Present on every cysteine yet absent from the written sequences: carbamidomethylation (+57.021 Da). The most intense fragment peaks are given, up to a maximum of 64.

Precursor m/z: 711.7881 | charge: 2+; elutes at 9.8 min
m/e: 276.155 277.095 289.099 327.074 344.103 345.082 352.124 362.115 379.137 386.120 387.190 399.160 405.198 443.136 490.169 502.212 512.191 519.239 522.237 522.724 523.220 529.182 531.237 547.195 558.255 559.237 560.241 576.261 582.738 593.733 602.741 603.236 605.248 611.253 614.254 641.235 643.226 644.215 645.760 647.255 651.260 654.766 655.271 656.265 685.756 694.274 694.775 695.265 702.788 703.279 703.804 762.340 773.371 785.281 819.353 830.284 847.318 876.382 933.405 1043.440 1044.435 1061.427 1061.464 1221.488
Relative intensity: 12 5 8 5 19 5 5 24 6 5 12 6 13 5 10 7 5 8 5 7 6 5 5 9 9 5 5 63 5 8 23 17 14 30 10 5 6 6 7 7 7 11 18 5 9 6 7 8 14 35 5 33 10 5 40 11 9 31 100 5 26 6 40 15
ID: NSCQGGGWGNEEK [confident]
Molecular formula: C56H83N19O23S | Mass error: -0.9 ppm | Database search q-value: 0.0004 | Precursor neutral mass: 1421.562 Da | Stretches of unproven order: E12-K13
Fragment matches: 276.155 (y2), 405.198 (y3), 519.239 (y4), 576.261 (y5), 762.340 (y6), 819.353 (y7), 876.382 (y8), 933.405 (y9), 1061.464 (y10), 531.237 (y10 2+), 1221.488 (y11), 611.253 (y11 2+), 654.766 (y12 2+), 362.115 (b3), 490.169 (b4), 547.195 (b5), 847.318 (b8), 387.190 (y3-H2O), 502.212 (y4-NH3), 558.255 (y5-H2O), 559.237 (y5-NH3), 1043.440 (y10-H2O), 1044.435 (y10-NH3), 522.237 (y10-H2O 2+), 522.724 (y10-NH3 2+), 602.741 (y11-NH3 2+), 645.760 (y12-H2O 2+), 344.103 (b3-H2O), 345.082 (b3-NH3), 529.182 (b5-H2O), 643.226 (b7-H2O), 644.215 (b7-NH3), 830.284 (b8-NH3), 702.788 (precursor-H2O 2+), 703.279 (precursor-NH3 2+)

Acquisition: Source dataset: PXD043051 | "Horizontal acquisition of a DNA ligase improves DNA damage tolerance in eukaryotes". Biological source: Adineta vaga. The sample: material: whole animal soluble protein extract. Protease for the digest: trypsin. Acquisition was done on timsTOF Pro.